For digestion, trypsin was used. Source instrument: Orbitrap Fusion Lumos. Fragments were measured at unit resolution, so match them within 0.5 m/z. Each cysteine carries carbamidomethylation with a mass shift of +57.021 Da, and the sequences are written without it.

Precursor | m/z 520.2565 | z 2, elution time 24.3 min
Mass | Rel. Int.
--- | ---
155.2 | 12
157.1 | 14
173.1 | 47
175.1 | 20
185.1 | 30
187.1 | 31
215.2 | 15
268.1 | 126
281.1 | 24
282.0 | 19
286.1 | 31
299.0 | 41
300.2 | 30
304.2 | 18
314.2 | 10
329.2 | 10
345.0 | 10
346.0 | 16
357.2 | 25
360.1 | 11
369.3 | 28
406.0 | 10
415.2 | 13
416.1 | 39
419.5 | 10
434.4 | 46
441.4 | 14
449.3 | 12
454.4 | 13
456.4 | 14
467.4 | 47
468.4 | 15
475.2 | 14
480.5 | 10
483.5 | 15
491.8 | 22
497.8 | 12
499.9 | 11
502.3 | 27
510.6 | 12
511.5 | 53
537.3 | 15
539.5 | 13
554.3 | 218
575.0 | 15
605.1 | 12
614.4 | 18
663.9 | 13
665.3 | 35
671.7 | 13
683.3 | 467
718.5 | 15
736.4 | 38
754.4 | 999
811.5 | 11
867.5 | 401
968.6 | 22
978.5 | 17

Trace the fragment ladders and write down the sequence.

The precursor ion (m/z 520.2565, charge 2+) has a neutral mass of 1038.498 Da.

Series: y; read from: C-terminus; start: water plus a proton (19.018):
y1 175.1: +156.1 = R
y3 467.4: +292.3 = a gap consistent with E + Y
y4 554.3: +86.9 = S
y5 683.3: +129.0 = E
y6 754.4: +71.1 = A
y7 867.5: +113.1 = L/I
y8 968.6: +101.1 = T
Gap between the last y ion and the whole peptide (MH+): 70.9 = A

b ions: N-terminus first, starting mass one proton (1.007):
b2 173.1: +172.1 = a gap consistent with A + T, or D + G
b4 357.2: +184.1 = a gap consistent with A + L/I, or P + S
b? 736.4: +379.2 = an unresolved gap
Last b ion to MH+ minus water: 285.1 = a gap consistent with E + R, or V + W

Between the cleavages of b 736.4 and y 467.4, by the precursor mass: 163.3 = Y
Between the cleavages of b 736.4 and y 175.1, by the precursor mass: 129.0 = E

The matched sequence, ATIAESYER, has a theoretical mass of 1038.498 Da. Telling L from I takes more than these masses.

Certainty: secure, 99%
Explained peaks: y1 +R at 175.1; y3 +YE at 467.4; y4 +S at 554.3; y5 +E at 683.3; y6 +A at 754.4; y7 +I at 867.5; y7++ at 434.4; y8 +T at 968.6; b2 +AT at 173.1; b4 +IA at 357.2; b7 +ESY at 736.4; y5-H2O at 665.3; b3-H2O at 268.1; y3 M+1 at 468.4